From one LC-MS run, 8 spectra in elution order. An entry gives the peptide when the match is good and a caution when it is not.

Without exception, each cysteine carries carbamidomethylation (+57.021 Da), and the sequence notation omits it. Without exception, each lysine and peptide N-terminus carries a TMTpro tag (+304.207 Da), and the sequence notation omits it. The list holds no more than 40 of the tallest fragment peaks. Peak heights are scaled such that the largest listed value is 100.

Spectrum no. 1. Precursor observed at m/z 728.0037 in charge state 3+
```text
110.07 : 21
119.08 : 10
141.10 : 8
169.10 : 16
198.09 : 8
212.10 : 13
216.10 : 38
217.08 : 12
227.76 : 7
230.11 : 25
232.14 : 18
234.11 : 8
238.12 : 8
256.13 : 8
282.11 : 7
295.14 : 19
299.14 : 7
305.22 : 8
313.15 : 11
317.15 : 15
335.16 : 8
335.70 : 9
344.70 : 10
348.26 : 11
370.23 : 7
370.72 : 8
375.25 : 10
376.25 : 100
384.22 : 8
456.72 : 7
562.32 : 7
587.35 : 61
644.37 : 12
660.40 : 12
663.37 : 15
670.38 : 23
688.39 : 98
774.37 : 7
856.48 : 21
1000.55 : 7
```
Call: APNTPASGANGDGSMSQTQS
Conf.: fairly confident
Matched intensity: 75%
Cleavages seen: 7 of 19
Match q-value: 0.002
Protein's organism: Achromobacter lyticus
Specificity: one end was not made by the enzyme
Order taken from the database: P2-N3, P5-A6, S7-G8, A9-Q17, Q19-S20
Interpreted peaks:
mz,ion
141.10,int(PA-CO)
169.10,int(PA)
212.10,int(PN)
216.10,y2-H2O+
217.08,y2-NH3+
230.11,int(QT)
234.11,y2+
238.12,int(PAS-H2O)
256.13,int(PAS)
295.14,int(PNT-H2O)
305.22,whole tag
313.15,int(PNT)
317.15,y3-H2O+
335.16,y3+
348.26,a1+
376.25,b1+
587.35,b3+
660.40,a4+
670.38,b4-H2O+
688.39,b4+
856.48,b6+
1000.55,b8+

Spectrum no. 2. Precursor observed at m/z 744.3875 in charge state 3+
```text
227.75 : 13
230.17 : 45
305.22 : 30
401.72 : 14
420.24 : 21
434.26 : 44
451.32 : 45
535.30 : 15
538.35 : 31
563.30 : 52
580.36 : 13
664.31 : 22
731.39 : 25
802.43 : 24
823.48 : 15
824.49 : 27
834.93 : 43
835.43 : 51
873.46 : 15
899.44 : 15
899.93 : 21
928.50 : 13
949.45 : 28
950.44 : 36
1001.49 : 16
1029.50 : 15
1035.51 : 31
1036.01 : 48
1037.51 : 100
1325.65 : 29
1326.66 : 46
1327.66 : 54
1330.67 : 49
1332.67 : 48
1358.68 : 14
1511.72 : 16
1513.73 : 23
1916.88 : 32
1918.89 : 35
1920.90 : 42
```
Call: EEPAAAGSGAASPSAAEK plus a sodium ion in place of a proton (+21.982 Da), site not determined
Conf.: tentative
Interpreted peaks:
mz,ion
305.22,whole tag
434.26,b1+
451.32,y1+
535.30,a2+
563.30,b2+
731.39,b4+
802.43,b5+
834.93,y16++
835.43,y16++ M+1
873.46,b6+
899.44,y17++
928.50,y6+
1358.68,y12+

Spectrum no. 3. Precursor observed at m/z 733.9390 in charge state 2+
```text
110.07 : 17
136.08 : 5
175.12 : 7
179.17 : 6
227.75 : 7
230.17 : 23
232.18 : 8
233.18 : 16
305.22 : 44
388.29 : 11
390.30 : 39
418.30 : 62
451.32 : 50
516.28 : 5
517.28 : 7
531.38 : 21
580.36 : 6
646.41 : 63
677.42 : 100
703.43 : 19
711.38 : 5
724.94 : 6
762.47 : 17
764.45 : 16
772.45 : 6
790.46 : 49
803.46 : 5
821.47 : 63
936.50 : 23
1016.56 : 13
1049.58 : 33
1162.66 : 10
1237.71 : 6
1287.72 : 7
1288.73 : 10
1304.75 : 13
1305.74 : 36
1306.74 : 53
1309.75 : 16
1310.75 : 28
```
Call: ILDGSPEK
Conf.: confident
Matched intensity: 68%
Cleavages seen: 7 of 7
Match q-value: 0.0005
Protein's organism: Homo sapiens
Specificity: one end was not made by the enzyme
Order taken from the database: none
Interpreted peaks:
mz,ion
305.22,whole tag
390.30,a1+
418.30,b1+
451.32,y1+
531.38,b2+
580.36,y2+
646.41,b3+
677.42,y3+
703.43,b4+
724.94,prec-H2O++
762.47,a5+
764.45,y4+
772.45,b5-H2O+
790.46,b5+
803.46,y5-H2O+
821.47,y5+
936.50,y6+
1016.56,b7+
1049.58,y7+

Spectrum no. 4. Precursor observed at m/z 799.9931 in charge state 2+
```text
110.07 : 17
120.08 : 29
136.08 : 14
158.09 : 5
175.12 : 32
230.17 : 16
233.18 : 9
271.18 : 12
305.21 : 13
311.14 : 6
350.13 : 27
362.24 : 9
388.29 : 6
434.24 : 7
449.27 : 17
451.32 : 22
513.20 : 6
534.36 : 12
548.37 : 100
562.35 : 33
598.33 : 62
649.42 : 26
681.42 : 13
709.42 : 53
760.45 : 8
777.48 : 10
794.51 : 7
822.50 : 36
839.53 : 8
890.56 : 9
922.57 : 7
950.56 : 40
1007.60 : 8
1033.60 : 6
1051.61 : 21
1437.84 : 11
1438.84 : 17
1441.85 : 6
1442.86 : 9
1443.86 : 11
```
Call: GSLFLQTPK
Conf.: confident
Matched intensity: 62%
Cleavages seen: 8 of 8
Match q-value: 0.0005
Protein's organism: Homo sapiens
Specificity: one end was not made by the enzyme
Order taken from the database: none
Interpreted peaks:
mz,ion
120.08,Imm-F
305.21,whole tag
362.24,b1+
449.27,b2+
451.32,y1+
534.36,a3+
548.37,y2+
562.35,b3+
649.42,y3+
681.42,a4+
709.42,b4+
760.45,y4-NH3+
777.48,y4+
794.51,a5+
822.50,b5+
890.56,y5+
922.57,a6+
950.56,b6+
1033.60,b7-H2O+
1051.61,b7+

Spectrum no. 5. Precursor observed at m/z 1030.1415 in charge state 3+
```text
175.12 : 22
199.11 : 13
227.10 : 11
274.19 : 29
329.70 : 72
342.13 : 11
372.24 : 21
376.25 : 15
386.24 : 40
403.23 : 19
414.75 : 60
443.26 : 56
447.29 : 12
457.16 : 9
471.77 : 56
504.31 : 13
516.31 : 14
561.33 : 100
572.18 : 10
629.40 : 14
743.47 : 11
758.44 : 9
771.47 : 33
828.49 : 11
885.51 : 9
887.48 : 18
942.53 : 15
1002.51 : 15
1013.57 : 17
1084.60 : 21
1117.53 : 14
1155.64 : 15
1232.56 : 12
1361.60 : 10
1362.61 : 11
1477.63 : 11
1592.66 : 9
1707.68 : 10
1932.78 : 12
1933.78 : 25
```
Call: AAGGPLGGGAAAPEDDDEDDDEELLEVR as its M+1 isotope
Conf.: confident
Matched intensity: 62%
Cleavages seen: 22 of 27
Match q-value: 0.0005
Protein's organism: Homo sapiens
Order taken from the database: P5-L6, P13-D17
Interpreted peaks:
mz,ion
175.12,y1+
199.11,int(PE-CO)
227.10,int(PE)
274.19,y2+
342.13,int(PED)
376.25,b1+
403.23,y3+
447.29,b2+
457.16,int(PEDD)
504.31,b3+
516.31,y4+
561.33,b4+
572.18,int(PEDDD)
629.40,y5+
743.47,a6+
758.44,y6+
771.47,b6+
828.49,b7+
885.51,b8+
887.48,y7+
942.53,b9+
1002.51,y8+
1013.57,b10+
1084.60,b11+
1117.53,y9+
1155.64,b12+
1232.56,y10+
1361.60,y11+
1362.61,y11+ M+1
1932.78,y16+
1933.78,y16+ M+1

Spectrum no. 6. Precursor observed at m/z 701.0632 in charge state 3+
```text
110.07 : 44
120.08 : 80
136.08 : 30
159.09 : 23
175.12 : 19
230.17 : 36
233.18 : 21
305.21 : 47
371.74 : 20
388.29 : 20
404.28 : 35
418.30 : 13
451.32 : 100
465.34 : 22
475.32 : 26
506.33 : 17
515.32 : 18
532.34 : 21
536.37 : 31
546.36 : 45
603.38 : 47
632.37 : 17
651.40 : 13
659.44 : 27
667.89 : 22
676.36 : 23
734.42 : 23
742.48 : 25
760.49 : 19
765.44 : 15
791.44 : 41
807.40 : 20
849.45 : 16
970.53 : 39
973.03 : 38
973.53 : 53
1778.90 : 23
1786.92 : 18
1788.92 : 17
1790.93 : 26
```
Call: VAAIEALNDGELQK plus a sodium ion in place of a proton (+21.982 Da), site not determined
Conf.: tentative
Interpreted peaks:
mz,ion
305.21,whole tag
404.28,b1+
451.32,y1+
475.32,b2+
546.36,b3+
659.44,b4+
849.45,y13++

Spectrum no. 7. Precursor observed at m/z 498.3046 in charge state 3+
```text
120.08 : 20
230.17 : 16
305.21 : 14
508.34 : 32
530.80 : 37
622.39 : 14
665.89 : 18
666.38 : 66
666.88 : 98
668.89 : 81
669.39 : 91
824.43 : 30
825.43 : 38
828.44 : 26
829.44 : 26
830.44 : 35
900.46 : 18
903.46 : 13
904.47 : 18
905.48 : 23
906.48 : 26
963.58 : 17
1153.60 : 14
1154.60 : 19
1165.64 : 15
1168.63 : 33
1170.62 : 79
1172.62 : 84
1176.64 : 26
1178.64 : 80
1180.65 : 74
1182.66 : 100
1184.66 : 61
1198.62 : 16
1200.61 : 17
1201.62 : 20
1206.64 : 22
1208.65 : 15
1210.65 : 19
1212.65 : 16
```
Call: unknown

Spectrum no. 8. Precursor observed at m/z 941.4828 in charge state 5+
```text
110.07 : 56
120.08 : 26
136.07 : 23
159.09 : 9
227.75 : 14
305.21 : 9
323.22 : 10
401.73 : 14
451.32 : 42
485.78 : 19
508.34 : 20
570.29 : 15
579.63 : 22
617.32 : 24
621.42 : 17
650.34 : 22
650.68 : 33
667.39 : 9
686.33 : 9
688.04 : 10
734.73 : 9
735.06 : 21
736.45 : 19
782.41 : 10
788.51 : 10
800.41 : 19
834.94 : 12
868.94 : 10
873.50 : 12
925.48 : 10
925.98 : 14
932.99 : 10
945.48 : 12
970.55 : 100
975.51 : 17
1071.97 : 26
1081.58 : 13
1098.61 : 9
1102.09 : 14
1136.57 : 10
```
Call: LVLGTHTSDEQNHLVIASVQLPNDDAQFDASHYDSEK as its M+1 isotope
Conf.: fairly confident
Matched intensity: 51%
Cleavages seen: 11 of 36
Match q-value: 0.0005
Protein's organism: Homo sapiens
Order taken from the database: L1-T5, H6-N12, A17-L21, P22-H32, S35-E36
Interpreted peaks:
mz,ion
110.07,Imm-H
120.08,Imm-F
136.07,Imm-Y
305.21,whole tag
451.32,y1+
579.63,b13+++
617.32,b14+++
650.34,b15+++
650.68,b15+++ M+1
667.39,y3+
688.04,b16+++
782.41,y4+
788.51,b5+
800.41,b12++
868.94,b13++
925.48,b14++
925.98,b14++ M+1
945.48,y5+
1071.97,y16++

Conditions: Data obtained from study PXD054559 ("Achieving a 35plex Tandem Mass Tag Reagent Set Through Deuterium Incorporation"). Species sampled: Homo sapiens. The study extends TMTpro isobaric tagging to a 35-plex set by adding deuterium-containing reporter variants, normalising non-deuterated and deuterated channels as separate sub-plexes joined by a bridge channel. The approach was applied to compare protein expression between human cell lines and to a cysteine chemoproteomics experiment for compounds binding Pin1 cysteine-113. Recorded for this sample: material: cells. The protease used was trypsin. Peptides were fragmented with HCD.